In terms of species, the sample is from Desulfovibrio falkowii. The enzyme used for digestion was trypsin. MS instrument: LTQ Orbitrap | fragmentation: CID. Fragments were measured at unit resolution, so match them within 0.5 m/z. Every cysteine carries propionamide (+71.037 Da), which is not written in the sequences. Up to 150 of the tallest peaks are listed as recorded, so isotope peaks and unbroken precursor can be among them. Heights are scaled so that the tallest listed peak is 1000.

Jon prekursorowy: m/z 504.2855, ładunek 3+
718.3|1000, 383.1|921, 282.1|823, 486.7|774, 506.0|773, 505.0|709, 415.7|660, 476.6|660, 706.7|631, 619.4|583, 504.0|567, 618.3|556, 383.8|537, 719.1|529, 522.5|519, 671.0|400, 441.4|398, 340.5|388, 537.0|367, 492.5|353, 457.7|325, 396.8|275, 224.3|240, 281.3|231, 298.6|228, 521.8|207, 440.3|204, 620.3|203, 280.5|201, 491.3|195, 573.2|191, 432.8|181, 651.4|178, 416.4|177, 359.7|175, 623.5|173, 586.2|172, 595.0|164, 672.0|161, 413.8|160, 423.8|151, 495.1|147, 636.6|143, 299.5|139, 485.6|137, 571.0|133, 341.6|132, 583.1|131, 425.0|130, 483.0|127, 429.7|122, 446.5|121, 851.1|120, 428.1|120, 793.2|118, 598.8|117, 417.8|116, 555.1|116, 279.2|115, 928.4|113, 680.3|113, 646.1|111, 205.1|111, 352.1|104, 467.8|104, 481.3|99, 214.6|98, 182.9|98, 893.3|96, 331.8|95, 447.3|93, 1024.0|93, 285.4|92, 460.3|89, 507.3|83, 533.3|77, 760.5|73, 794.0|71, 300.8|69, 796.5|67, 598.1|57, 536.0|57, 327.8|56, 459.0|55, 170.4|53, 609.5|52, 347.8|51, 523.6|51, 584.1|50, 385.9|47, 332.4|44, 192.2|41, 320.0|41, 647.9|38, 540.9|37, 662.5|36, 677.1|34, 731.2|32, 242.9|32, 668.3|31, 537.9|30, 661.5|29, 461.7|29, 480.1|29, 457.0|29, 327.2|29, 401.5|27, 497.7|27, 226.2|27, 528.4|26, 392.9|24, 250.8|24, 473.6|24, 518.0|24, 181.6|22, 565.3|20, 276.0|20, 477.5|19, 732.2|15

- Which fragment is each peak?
  276.0 -> y2, 340.5 -> b7^2, 416.4 -> y7^2, 521.8 -> y9^2, 583.1 -> b6, 584.1 -> b6 M+1, 586.2 -> y10^2, 618.3 -> b12^2, 619.4 -> y5, 620.3 -> y5 M+1, 671.0 -> y12^2, 680.3 -> b7, 706.7 -> y13^2, 718.3 -> y6, 719.1 -> y6 M+1, 928.4 -> y8

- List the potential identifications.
  VAGIKNPLVDLDEK (confidence 0.99)

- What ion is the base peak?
  Ion y6 is the peak at m/z 718.3: the last 6 residues (VDLDEK), charge 1+.

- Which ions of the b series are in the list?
  b6, b7 and b12.